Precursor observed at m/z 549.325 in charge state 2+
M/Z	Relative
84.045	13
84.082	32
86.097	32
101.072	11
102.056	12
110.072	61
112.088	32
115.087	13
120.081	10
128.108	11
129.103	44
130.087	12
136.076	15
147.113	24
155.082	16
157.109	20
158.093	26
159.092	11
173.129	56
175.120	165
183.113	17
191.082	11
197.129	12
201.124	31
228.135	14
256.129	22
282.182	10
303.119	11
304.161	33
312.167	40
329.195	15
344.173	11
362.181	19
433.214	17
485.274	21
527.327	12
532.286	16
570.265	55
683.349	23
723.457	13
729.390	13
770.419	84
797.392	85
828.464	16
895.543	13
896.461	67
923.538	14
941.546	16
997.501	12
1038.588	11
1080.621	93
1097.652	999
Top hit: RLVASPVAER [90%]
Molecular formula: C47H84N16O14; Calculated mass: 1096.6353 Da; Intensity explained: 58%; Bonds covered: 7 of 9; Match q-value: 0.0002; Organism: Streptomyces rimosus; Precursor neutral mass: 1096.635 Da
Fragment ions: 175.120: y1 | 304.161: y2 | 729.390: y7 | 828.464: y8 | 941.546: y9 | 527.327: b5 | 723.457: b7 | 923.538: b9 | 157.109: y1-H2O | 158.093: y1-NH3 | 895.543: a9 | 1097.652: parent | 84.045: imm(E-H2O) | 86.097: imm(L/I) | 102.056: imm(E) | 112.088: imm(R-NH3)

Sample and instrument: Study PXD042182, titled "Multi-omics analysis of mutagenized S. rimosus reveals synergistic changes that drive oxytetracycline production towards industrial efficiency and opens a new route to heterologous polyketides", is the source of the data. The biological source of the sample is Streptomyces rimosus subsp. rimosus. Conditions of this sample: material: cells. Proteins were subjected to digestion with trypsin. Measurements were performed with Q Exactive HF as the instrument. Fragments with a clear isotope pattern were recalculated as singly charged ions.